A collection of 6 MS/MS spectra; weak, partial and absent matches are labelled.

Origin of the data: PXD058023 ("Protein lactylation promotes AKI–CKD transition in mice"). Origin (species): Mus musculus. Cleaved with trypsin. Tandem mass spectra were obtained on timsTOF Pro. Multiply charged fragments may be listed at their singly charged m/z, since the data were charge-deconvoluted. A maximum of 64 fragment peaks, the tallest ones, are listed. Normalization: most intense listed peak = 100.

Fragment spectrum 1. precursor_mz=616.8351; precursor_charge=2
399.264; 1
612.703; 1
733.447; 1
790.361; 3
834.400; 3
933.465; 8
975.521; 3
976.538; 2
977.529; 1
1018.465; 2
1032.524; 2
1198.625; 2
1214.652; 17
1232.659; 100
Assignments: y7 975.521; prec 1232.659
Call: EKDQFK[hydroxyisobutyryl]VPR (very weak)

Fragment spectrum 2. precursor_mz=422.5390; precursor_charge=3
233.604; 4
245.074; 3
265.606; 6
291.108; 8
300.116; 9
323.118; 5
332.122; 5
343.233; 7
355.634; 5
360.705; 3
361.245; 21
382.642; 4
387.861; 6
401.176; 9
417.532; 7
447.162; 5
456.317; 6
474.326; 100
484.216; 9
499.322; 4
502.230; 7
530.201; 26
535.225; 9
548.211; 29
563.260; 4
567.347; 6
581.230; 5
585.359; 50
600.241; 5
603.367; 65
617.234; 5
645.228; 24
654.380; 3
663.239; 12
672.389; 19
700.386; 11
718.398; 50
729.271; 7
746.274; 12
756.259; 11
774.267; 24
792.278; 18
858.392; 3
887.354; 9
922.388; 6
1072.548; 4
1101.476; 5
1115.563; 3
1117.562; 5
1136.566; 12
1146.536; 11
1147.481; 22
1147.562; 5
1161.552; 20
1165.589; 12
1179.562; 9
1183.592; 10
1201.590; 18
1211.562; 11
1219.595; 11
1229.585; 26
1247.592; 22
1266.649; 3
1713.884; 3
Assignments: y2 361.245; y3 474.326; y4 603.367; y5 718.398; y8 1136.566; b3 401.176; b4 548.211; b5 663.239; b5++ 332.122; b6 792.278; y2-H2O 343.233; y3-H2O 456.317; y4-H2O 585.359; y5-H2O 700.386; b4-CH4SO 484.216; b4-H2O 530.201; b4-H2O++ 265.606; b5-H2O 645.228; b5-H2O++ 323.118; b6-H2O 774.267; b7-H2O 887.354; b8-H2O 1101.476; int DE 245.074
Call: ERDM[Oxidation]DELK[hydroxyisobutyryl]K (moderate); alternatively ERDM[Oxidation]DELKK[hydroxyisobutyryl] (very weak)
Positional isomers that this scan does not fully resolve.

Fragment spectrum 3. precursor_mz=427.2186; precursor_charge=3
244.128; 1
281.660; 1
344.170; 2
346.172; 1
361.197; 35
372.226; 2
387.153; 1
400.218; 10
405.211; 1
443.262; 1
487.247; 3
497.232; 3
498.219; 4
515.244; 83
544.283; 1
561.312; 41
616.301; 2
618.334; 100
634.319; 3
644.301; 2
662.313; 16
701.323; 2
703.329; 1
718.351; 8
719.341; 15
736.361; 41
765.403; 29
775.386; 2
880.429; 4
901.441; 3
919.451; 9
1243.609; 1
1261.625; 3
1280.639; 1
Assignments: y2 361.197; y3 561.312; y4 618.334; y5 765.403; y6 880.429; b2 244.128; b4 400.218; b5 515.244; b6 662.313; b7 719.341; b8 919.451; y2-NH3 344.170; y3-NH3 544.283; b5-H2O 497.232; b5-NH3 498.219; b6-H2O 644.301; b7-H2O 701.323; b8-H2O 901.441; a4 372.226; a5 487.247; a6 634.319; int DGVD 387.153; int FGK[Lactyl] 405.211
Call: KDGVDFGK[Lactyl]WR (strong)
Precursor error: -1.3 ppm | Matched intensity: 86% | Backbone bonds with an ion: 6 of 9

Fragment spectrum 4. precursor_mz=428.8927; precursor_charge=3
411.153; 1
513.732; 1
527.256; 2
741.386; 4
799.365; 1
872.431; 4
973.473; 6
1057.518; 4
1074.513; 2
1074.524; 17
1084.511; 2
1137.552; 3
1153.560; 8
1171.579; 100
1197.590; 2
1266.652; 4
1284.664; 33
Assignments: y4 527.256; y5 741.386; y6 872.431; y7 973.473; y8 1074.524; y9 1171.579; y9-H2O 1153.560; prec 1284.664
Call: LPTTMK[hydroxyisobutyryl]NHEK (strong)
Precursor error: +1.5 ppm | Matched intensity: 89% | Backbone bonds with an ion: 6 of 9

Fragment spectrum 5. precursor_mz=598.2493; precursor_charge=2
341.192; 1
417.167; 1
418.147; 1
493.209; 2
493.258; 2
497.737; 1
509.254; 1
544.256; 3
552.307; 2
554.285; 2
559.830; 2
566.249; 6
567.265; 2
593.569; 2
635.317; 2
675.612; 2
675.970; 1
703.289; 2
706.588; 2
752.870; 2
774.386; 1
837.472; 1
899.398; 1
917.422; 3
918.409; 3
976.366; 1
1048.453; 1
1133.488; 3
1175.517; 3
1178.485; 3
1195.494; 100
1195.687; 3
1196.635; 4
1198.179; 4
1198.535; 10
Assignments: y3 341.192; y6 703.289; y7 917.422; y8 1048.453; b3 493.209; y7-H2O 899.398; prec-CH4SO++ 566.249; prec 1195.494
Call: M[Oxidation]MK[hydroxyisobutyryl]DC[Carbamidomethyl]SHGK (very weak)

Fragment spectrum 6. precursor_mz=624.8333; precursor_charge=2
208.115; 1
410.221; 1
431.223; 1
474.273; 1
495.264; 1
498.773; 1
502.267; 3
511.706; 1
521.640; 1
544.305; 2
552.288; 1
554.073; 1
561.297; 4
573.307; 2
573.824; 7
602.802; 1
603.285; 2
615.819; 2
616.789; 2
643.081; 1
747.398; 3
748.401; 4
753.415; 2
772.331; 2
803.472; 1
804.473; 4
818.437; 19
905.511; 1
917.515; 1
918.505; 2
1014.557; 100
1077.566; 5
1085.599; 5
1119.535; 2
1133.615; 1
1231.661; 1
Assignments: y5 561.297; y6 747.398; y7 818.437; y8 917.515; y9 1014.557; y10 1085.599; b4 431.223; b5 502.267; y9-H2O++ 498.773; a5 474.273; prec-H2O++ 615.819
Call: YAPVAK[Carboxymethyl]DLASR (moderate)